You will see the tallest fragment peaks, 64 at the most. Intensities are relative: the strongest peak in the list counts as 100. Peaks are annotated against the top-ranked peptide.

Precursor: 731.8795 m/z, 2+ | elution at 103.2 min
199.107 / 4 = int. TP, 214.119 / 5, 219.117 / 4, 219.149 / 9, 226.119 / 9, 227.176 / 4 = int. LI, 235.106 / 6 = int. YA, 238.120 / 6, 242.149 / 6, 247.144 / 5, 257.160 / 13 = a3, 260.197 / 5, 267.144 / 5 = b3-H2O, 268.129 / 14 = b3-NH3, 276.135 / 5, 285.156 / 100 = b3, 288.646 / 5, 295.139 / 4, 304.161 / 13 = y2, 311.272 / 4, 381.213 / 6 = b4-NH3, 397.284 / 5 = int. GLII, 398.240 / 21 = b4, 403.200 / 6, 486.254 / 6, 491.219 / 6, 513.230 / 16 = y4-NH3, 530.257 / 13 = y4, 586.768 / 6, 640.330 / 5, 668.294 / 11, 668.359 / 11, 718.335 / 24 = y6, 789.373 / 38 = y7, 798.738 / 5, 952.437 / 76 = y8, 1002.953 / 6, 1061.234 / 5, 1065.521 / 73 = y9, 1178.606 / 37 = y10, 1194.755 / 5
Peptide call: NGLIIYASTPEER 99%
Mods: none
Matched intensity: 77%
Bonds covered: 7 of 12
Organism: Chlorobaculum tepidum
Measured neutral mass: 1461.744 Da

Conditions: Taxon: Chlorobaculum tepidum TLS. Conditions of this sample: material: whole cell lysate; time: 40 hours post incubation. The protease used was trypsin. These are HCD spectra.